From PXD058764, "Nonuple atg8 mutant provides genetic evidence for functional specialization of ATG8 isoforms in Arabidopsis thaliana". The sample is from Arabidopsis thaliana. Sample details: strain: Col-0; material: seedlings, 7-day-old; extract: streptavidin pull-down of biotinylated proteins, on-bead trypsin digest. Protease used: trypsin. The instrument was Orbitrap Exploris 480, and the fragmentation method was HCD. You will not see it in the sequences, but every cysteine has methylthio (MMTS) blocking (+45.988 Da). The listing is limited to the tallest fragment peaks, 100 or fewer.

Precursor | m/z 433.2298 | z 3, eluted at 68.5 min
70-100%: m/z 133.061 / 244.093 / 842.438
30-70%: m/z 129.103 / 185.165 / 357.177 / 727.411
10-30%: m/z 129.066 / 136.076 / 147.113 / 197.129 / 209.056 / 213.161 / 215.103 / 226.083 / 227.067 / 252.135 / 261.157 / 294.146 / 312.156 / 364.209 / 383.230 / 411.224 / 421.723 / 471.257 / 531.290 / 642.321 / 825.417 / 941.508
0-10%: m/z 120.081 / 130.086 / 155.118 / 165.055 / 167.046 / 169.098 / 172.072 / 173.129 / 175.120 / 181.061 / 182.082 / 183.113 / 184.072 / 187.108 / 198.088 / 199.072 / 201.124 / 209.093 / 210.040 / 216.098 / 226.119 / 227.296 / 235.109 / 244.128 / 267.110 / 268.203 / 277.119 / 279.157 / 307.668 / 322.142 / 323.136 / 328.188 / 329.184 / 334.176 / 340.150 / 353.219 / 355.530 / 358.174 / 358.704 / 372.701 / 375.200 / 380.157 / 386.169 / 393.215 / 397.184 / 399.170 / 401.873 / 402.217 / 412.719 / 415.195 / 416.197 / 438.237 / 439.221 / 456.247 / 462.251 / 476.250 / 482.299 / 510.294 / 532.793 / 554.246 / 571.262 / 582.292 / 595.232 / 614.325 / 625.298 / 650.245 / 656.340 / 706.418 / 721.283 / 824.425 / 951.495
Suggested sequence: DQIVDLT[Dehydrated]VGNNK (strong, 90%)
Modified residues: dehydration on T7
Explained intensity: 65%
Cleavages seen: 9 of 11
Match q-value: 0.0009
From protein: Keratin, type I cytoskeletal 9 (KRT9, P35527)
Species: Homo sapiens
Fragment assignments: 244.093 -> b2 | 842.438 -> y8 | 185.165 -> internal IV-CO | 129.103 -> y1-H2O | 357.177 -> b3 | 727.411 -> y7 | 421.723 -> y8++ | 471.257 -> y9++ | 227.067 -> b2-NH3 | 197.129 -> internal LT[Dehydrated] | 312.156 -> internal DLT[Dehydrated] | 411.224 -> internal VDLT[Dehydrated] | 941.508 -> y9 | 213.161 -> internal IV | 364.209 -> y7++ | 226.083 -> b2-H2O | 531.290 -> y5 | 261.157 -> y2 | 294.146 -> internal DLT[Dehydrated]-H2O | 147.113 -> y1 | 215.103 -> internal VD | 825.417 -> y8-NH3 | 614.325 -> y6 | 216.098 -> a2 | 328.188 -> internal IVD | 456.247 -> b4 | 183.113 -> internal T[Dehydrated]V | 340.150 -> b3-NH3 | 130.086 -> y1-NH3 | 244.128 -> y2-NH3 | 375.200 -> y3 | 462.251 -> y9-H2O++ | 172.072 -> internal GN | 187.108 -> internal VD-CO | 824.425 -> y8-H2O | 155.118 -> internal T[Dehydrated]V-CO | 415.195 -> y4-NH3 | 439.221 -> b4-NH3 | 307.668 -> y6++ | 353.219 -> internal LT[Dehydrated]VG | 412.719 -> y8-H2O++ | 358.174 -> y3-NH3 | 554.246 -> b5-NH3 | 438.237 -> b4-H2O | 329.184 -> a3